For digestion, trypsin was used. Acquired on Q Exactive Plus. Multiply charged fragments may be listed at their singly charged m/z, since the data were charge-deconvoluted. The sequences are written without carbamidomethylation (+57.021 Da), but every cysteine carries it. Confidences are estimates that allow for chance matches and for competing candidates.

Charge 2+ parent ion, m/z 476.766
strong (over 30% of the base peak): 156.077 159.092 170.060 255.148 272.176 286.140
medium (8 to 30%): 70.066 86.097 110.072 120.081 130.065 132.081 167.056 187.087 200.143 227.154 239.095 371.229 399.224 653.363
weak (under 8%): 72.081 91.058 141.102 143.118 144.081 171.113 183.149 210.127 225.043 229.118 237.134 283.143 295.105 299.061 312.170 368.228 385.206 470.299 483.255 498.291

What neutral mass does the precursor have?
The value is 951.517 Da, the product of (m/z − 1.00728) and 2.

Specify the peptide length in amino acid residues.
Residues: 8.

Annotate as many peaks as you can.
y1: 156.077
y2: 255.148
y3: 368.228
y4: 483.255
y6: 653.363
y2-H2O: 237.134
a2: 272.176
int IG-CO: 143.118
int IG: 171.113
int LD: 229.118
int GLD: 286.140
int IGLD: 399.224
immonium V: 72.081
immonium L/I: 86.097
immonium H: 110.072
immonium W: 159.092

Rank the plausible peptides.
WIGLDLVH
Confidence: very high

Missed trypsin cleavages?
None present.

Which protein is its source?
T-complex protein 1 subunit alpha (Tcp1, P11983), residues 485 to 492.